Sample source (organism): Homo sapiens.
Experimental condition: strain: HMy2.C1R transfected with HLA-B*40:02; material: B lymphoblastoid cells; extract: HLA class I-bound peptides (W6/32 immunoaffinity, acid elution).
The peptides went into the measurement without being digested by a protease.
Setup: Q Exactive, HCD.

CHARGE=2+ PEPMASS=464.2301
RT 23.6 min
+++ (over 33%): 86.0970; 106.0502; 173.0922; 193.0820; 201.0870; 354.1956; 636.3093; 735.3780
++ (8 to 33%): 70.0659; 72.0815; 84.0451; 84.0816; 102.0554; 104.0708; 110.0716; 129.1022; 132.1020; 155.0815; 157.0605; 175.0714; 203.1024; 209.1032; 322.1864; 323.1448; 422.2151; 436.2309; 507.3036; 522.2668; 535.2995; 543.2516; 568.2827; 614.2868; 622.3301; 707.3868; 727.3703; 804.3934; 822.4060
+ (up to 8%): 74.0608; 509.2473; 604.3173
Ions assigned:
a2: 173.0922
b2: 201.0870
imm. L/I: 86.0970
y1: 106.0502
y2: 193.0820
b7: 735.3780
b6: 636.3093
imm. V: 72.0815
imm. E: 102.0554
y7: 727.3703
y2-H2O: 175.0714
imm. H: 110.0716
int(IAHN): 436.2309
int(AHNV): 422.2151
y6: 614.2868
b5: 522.2668
y5: 543.2516
int(IAH): 322.1864
imm. E-H2O: 84.0451
int(AHN): 323.1448
a7: 707.3868
int(AH): 209.1032
b8: 822.4060
b8-H2O: 804.3934
Potential peptides:
- AEIAHNVSS: 0.99
Modified residues: none
Elemental formula: C38H62N12O15
Precursor mass error: -0.1 ppm
Share of listed intensity explained: 75%
Cleavages seen: 7 of 8
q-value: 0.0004
Protein: Large ribosomal subunit protein eL32 (RPL32, P62910)
Organism: Homo sapiens